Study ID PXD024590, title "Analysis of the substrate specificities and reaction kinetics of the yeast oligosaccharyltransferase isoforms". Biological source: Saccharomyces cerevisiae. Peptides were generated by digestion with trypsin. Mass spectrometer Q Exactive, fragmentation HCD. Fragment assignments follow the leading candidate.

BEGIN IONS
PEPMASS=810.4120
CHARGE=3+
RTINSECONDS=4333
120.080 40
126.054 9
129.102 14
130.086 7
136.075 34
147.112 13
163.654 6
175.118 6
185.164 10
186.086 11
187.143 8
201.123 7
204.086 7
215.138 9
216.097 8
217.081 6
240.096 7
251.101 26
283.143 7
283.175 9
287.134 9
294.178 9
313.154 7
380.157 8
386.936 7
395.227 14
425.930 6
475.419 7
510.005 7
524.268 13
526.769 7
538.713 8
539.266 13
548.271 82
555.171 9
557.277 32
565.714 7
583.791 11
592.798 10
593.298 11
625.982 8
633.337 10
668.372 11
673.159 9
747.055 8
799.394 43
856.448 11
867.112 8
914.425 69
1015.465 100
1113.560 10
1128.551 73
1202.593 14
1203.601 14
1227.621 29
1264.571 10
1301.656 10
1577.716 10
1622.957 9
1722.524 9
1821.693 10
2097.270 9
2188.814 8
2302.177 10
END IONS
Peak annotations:
147.112 y1
294.178 y2
395.227 y3
524.268 y4
799.394 y6
914.425 y7
1015.465 y8
1128.551 y9
1227.621 y10
186.086 b2
287.134 b3
668.372 b6
856.448 b8
1202.593 b12
1301.656 b13
129.102 y1-H2O
130.086 y1-NH3
557.277 b11-H2O++
592.798 b12-H2O++
187.143 internal LT-CO
201.123 internal VT
215.138 internal LT
216.097 internal NT
217.081 internal TD
283.175 internal PK(cam)
120.080 imm. F
593.298 b12-H2O++ 13C
1203.601 b12 13C
Call: ANTPK(cam)VTSTSSAVLTDFQETFK [more likely than not]